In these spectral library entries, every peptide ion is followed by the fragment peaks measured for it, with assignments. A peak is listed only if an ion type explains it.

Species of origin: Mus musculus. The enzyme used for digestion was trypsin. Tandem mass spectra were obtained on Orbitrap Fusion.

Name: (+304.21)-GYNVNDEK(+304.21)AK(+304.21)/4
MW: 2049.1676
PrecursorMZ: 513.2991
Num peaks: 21
136.076 16 imm Y
230.078 5 internal ND
305.215 24 tag ion
334.242 3 a1
362.237 43 b1
451.321 26 y1
477.834 18 y3 2+
497.305 18 a2
504.348 3 y2-H2O
522.358 27 y2
525.300 48 b2
533.350 2 y4-H2O 2+
542.356 8 y4 2+
562.354 3 internal EK(+304.21)
599.869 8 y5 2+
611.349 13 a3
639.343 100 b3
648.376 5 y6-NH3 2+
656.891 11 y6 2+
710.419 5 a4
738.411 10 b4
Estimated confidence: confident, 99%

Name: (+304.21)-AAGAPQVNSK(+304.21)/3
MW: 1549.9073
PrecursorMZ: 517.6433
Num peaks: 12
226.119 33 internal PQ
305.216 12 tag ion
376.253 11 b1
447.291 12 b2
451.322 11 y1
504.312 58 b3
538.353 14 y2
547.353 21 a4
575.349 100 b4
652.398 23 y3
800.463 9 b6
879.525 8 y5
Estimated confidence: confident, 99%

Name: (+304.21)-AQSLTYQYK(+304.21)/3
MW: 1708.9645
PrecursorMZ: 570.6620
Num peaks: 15
136.076 100 imm Y
305.215 16 tag ion
376.253 25 b1
451.321 61 y1
504.312 44 b2
563.351 13 a3
573.334 22 b3-H2O
591.344 53 b3
614.385 59 y2
676.434 15 a4
704.428 22 b4
725.418 19 y3-NH3
742.442 14 y3
787.465 22 b5-H2O
805.477 16 b5
Estimated confidence: confident, 99%